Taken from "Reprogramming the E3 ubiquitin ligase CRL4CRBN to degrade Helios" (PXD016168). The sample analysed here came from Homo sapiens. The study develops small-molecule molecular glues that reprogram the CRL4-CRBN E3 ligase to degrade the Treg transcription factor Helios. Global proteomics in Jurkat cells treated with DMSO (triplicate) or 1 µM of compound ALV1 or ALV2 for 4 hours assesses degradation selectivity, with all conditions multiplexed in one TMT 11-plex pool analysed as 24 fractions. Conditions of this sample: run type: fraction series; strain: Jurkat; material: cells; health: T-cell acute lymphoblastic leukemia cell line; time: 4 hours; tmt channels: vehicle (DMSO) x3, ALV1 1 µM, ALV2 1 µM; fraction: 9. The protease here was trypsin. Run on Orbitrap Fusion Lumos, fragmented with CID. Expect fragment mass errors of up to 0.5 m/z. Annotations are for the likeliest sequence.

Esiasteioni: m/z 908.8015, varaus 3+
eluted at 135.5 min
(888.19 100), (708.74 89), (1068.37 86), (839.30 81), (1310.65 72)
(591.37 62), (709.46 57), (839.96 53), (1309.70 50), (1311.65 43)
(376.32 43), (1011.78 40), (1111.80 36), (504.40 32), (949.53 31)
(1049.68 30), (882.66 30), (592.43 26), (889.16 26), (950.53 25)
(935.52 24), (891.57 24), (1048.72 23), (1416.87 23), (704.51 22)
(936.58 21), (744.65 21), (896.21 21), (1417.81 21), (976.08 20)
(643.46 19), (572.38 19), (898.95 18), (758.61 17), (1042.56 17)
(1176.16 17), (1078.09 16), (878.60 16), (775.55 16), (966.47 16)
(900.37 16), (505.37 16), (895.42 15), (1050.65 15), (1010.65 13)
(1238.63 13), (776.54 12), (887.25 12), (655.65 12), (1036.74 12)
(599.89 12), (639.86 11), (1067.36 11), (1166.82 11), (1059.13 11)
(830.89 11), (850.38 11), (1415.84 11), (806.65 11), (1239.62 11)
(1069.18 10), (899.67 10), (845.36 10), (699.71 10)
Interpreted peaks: y1 +K[TMT6plex] 376.32, y2 +Q 504.40, y3 +S 591.37, y4 +L 704.51, y5 +A 775.55, y6 +C[Carbamidomethyl] 935.52, y7 +L 1048.72, y11 1415.84, y11^2+ 708.74, y19^2+ 1068.37, b7 850.38, b8 +V 949.53, b11 +SSD 1238.63, b12 +A 1309.70, b12^2+ 655.65, b16^2+ 839.30, b17^2+ +L 895.42, b4-NH3 572.38, b18-H2O^2+ 966.47, y3 isotope 592.43, b11 isotope 1239.62
Sequence: [TMT6plex]-SSQGSSSVSSDAPGNVLC[Carbamidomethyl]ALSQK[TMT6plex] [0.99]
Mods: a TMT 6/10/11-plex tag on the N-terminus, carbamidomethylation on C18 and a TMT 6/10/11-plex tag on K23; Molecular formula: C106[13C]8H192N30[15N]2O42S; Intensity explained: 41%; Cleavages seen: 12 of 22; Stretches of unproven order: S1-G4, S9-D11, P13-V16